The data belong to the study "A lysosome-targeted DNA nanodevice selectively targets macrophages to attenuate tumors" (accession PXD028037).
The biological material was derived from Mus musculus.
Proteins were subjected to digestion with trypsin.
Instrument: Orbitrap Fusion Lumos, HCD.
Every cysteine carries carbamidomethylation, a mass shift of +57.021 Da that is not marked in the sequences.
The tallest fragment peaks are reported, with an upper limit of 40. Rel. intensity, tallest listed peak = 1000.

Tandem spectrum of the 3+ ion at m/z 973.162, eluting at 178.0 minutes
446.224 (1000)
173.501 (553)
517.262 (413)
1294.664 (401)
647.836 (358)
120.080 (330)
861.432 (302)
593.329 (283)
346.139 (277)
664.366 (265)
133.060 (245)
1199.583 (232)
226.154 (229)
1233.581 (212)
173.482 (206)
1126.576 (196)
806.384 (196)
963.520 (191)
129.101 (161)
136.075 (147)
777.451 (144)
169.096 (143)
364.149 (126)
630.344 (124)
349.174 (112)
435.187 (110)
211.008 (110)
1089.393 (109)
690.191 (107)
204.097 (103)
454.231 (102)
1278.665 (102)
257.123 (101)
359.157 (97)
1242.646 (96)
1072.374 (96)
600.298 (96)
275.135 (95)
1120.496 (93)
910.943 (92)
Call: DTFAATASQLHSNVVNYVQQILAPKDS (60%)
Fragment matches: 120.080 -> immonium F, 136.075 -> immonium Y, 346.139 -> b3-18, 349.174 -> y3, 364.149 -> b3, 435.187 -> b4, 446.224 -> y4, 517.262 -> y5, 630.344 -> y6